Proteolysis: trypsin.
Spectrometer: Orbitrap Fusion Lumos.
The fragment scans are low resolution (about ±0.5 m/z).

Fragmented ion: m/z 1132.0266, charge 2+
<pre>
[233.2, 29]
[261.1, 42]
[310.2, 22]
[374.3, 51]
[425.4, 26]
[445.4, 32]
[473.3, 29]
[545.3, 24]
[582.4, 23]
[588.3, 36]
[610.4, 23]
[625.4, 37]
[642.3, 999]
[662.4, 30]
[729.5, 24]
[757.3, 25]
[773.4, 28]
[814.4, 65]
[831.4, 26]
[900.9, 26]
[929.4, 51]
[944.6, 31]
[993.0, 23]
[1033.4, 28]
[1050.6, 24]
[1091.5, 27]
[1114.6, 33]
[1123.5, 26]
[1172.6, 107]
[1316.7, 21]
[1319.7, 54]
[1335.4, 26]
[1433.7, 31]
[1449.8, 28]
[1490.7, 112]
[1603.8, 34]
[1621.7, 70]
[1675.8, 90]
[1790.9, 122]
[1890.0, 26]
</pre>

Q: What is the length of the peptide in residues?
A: Its length is 22 residues.

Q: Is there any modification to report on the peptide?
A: No reportable modification.

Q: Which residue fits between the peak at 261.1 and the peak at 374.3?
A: The gap equals 113.2 and corresponds to leucine or isoleucine (L/I), which has a residue mass of 113.1.

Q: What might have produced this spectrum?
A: YPLVDGQGNFGSVDGDPPAAMR (99%)

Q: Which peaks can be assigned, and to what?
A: 233.2 a2; 261.1 b2; 374.3 b3; 445.4 a4; 473.3 b4; 545.3 y5; 588.3 b5; 625.4 y6-NH3; 642.3 y6; 757.3 y7; 773.4 b7; 814.4 y8; 929.4 y9; 944.6 b9; 1050.6 y21++; 1091.5 b10; 1172.6 y12; 1316.7 b13-H2O; 1319.7 y13; 1433.7 y14; 1449.8 b14; 1490.7 y15; 1603.8 b16-H2O; 1621.7 b16; 1675.8 y17; 1790.9 y18; 1890.0 y19

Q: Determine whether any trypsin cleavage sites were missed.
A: It has none.

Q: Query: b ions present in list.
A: b2, b3, b4, b5, b7, b9, b10, b14 and b16.

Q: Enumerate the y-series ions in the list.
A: y5, y6, y7, y8, y9, y12, y13, y14, y15, y17, y18, y19 and y21.

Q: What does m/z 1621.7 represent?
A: The ion b16 gives the peak at m/z 1621.7; it corresponds to the first 16 residues (YPLVDGQGNFGSVDGD), charge 1+.